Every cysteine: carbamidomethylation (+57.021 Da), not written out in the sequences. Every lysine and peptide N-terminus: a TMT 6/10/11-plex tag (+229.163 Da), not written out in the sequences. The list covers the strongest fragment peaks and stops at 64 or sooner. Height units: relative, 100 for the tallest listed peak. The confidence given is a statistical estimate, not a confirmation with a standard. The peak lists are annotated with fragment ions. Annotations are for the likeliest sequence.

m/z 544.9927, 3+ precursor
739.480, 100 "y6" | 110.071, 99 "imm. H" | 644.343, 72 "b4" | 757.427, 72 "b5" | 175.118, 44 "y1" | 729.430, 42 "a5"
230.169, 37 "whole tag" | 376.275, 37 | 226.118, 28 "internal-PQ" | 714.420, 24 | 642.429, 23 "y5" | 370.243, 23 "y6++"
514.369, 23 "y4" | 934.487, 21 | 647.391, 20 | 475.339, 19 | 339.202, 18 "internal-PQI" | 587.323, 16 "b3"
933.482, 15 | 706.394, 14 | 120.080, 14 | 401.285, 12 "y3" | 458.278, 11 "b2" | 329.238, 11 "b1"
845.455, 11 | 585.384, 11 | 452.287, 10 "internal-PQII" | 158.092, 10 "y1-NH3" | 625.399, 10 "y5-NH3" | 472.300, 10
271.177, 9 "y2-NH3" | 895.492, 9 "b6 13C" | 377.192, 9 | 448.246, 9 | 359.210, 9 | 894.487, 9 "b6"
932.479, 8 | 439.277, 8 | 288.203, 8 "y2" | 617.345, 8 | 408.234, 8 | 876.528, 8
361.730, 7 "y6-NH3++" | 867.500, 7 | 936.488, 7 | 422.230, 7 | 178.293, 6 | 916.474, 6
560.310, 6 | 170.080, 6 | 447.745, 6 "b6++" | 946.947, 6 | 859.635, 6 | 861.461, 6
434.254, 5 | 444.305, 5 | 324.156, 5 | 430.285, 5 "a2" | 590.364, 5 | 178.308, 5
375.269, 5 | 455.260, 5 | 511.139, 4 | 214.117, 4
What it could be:
  VEEGLHPQIIIR: 99%
Formula: C71[13C]4H126N19[15N]O20; Calculated mass: 1631.9562 Da; Share of listed intensity explained: 66%; Backbone bonds with an ion: 11 of 11; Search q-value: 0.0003; Observed mass: 1631.956 Da; Termini: one end was not made by the enzyme; Residues whose order the peaks leave open: none

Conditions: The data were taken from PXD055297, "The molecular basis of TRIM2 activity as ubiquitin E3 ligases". Species listed for the study: Homo sapiens and Mus musculus. Sample conditions: method: TMT isobaric labelling, high pH reversed-phase fractionation, nanoLC-MS/MS DDA; fraction: fraction 10. Peptides were generated by digestion with trypsin. Ion dissociation was performed by HCD.